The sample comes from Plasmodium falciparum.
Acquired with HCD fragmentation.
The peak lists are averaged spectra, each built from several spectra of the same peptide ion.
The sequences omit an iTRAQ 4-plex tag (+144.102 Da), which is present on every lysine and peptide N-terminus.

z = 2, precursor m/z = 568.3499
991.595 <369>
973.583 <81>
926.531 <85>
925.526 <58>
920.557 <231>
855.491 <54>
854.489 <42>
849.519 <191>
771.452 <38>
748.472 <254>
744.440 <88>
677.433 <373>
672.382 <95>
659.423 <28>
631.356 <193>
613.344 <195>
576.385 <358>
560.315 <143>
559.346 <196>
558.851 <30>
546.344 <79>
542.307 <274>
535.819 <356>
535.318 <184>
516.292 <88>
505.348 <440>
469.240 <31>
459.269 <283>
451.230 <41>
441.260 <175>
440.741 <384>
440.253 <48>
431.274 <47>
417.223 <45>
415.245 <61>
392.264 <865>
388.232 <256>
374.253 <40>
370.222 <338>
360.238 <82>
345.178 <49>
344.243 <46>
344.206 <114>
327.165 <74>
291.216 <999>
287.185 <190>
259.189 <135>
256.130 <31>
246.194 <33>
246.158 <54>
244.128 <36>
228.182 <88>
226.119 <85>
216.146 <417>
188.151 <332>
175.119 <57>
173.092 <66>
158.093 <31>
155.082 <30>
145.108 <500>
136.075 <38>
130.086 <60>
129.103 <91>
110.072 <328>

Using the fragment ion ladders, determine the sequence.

The neutral mass of the precursor (m/z 568.3499, 2+) is 1134.685 Da.

y ladder, starting at 19.018 for water plus a proton, read from the C-terminus:
y1 291.216: +272.198 = K(+144.10)
y2 392.264: +101.048 = T
y3 505.348: +113.084 = L/I
y4 576.385: +71.037 = A
y5 677.433: +101.048 = T
y6 748.472: +71.039 = A
y7 849.519: +101.047 = T
y8 920.557: +71.038 = A
From the last y ion to the whole peptide (MH+): 215.14 = A with the terminal +144.10

Reading the b ions from the N-terminus, with a proton (1.007) as the start:
b1 216.146: +215.139 = A with the terminal +144.10
b2 287.185: +71.039 = A
b3 388.232: +101.047 = T
b4 459.269: +71.037 = A
b5 560.315: +101.046 = T
b6 631.356: +71.041 = A
b7 744.440: +113.084 = L/I
Spacing between the final b ion and MH+ minus water: 373.24 = a gap that may be K(+144.10) + T (this step gives no order)

Calculated mass 1134.685 Da; matched peptide AATATALTK. These steps cannot tell L from I.

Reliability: almost certain, 99%
Assignments: {"145.108": "whole tag", "155.082": "internal AT-H2O", "173.092": "internal AT", "188.151": "a1", "216.146": "b1", "226.119": "internal ATA-H2O", "244.128": "internal ATA", "259.189": "a2", "287.185": "b2", "291.216": "y1", "345.178": "internal ATAT", "360.238": "a3", "370.222": "b3-H2O", "374.253": "y2-H2O", "388.232": "b3", "392.264": "y2", "431.274": "a4", "441.260": "b4-H2O", "459.269": "b4", "505.348": "y3", "542.307": "b5-H2O", "559.346": "parent-H2O++", "560.315": "b5", "576.385": "y4", "613.344": "b6-H2O", "631.356": "b6", "659.423": "y5-H2O", "677.433": "y5", "744.440": "b7", "748.472": "y6", "849.519": "y7", "920.557": "y8"}